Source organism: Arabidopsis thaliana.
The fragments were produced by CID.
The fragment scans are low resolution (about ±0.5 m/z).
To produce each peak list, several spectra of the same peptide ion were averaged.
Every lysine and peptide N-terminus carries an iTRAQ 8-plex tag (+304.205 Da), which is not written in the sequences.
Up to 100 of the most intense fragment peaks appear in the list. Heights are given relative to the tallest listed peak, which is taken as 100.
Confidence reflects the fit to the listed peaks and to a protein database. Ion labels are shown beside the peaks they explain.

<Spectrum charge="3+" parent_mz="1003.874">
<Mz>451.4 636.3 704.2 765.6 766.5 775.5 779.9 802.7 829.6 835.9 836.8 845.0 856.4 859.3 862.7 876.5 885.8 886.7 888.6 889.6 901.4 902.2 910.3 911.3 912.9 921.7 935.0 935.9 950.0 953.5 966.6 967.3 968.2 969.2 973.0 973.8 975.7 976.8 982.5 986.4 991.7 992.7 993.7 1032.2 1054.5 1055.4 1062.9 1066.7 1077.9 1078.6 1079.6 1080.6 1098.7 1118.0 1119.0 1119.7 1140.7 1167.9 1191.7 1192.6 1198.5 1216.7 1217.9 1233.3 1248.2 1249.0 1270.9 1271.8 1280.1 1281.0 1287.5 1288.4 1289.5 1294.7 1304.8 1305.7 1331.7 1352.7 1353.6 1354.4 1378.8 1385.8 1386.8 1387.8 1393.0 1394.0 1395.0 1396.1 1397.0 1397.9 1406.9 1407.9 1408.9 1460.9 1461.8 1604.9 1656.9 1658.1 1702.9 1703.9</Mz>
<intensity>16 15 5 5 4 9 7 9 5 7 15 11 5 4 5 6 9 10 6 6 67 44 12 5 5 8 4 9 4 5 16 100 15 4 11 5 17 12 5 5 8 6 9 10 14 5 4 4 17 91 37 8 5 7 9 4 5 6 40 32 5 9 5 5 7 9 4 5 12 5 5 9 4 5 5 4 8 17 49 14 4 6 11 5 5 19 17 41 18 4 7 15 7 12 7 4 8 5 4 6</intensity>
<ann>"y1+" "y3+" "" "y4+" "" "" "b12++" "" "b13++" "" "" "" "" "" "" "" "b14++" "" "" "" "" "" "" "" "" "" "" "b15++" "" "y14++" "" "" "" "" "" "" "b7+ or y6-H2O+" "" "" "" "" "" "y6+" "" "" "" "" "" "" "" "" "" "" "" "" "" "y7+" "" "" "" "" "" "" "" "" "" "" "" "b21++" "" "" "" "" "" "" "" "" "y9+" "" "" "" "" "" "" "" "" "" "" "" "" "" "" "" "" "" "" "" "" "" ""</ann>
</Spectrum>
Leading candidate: AAGATWIQ(+0.98)LDEPVLVM(+15.99)DLEGQK
Reliability: good, 90%
Modified residues: deamidation on Q8 and oxidation on M16
Calculated mass: 3008.5990 Da
Share of listed intensity explained: 11%
Cleavages seen: 9 of 21
Taxon: Arabidopsis thaliana